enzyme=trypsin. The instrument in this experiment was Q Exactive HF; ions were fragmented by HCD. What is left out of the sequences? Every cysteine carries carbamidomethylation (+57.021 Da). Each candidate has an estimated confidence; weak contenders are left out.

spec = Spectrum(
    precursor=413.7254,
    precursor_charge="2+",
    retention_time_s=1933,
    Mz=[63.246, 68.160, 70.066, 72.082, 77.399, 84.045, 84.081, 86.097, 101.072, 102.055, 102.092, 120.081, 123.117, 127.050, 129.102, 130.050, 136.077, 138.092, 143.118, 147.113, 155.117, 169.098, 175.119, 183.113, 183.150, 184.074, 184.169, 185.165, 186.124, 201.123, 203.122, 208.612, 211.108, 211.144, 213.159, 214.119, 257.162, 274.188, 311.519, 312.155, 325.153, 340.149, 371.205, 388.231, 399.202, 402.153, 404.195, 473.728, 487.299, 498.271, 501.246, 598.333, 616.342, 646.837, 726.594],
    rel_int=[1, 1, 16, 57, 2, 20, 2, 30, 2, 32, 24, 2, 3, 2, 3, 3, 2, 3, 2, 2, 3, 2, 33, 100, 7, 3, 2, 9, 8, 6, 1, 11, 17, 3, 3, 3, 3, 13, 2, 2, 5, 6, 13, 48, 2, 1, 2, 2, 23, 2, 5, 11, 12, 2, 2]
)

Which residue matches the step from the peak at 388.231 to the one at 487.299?
For a gap of 99.068, the match is valine (V), with residue mass 99.068.

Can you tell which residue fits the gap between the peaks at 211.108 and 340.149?
The gap equals 129.041 and corresponds to glutamate (E), which has a residue mass of 129.043.

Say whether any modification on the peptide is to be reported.
Yes (cyclisation to pyroglutamate on the N-terminus).

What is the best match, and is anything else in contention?
1) [Gln->pyro-Glu]-QVEVNVR [99%]

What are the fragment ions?
* 72.082 = imm V
* 84.045 = a1
* 101.072 = imm Q
* 102.055 = imm E
* 175.119 = y1
* 183.113 = a2
* 186.124 = int(VN-CO)
* 211.108 = b2
* 214.119 = int(VN)
* 257.162 = y2-NH3
* 274.188 = y2
* 312.155 = a3
* 340.149 = b3
* 371.205 = y3-NH3
* 388.231 = y3
* 487.299 = y4
* 598.333 = y5-H2O
* 616.342 = y5

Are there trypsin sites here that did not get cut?
It has none.

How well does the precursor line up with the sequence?
Calculated m/z 413.7245 implies an error of +2.2 ppm.

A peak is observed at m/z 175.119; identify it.
The peak at m/z 175.119 is the ion y1, which here means the last residue (R), charge 1+.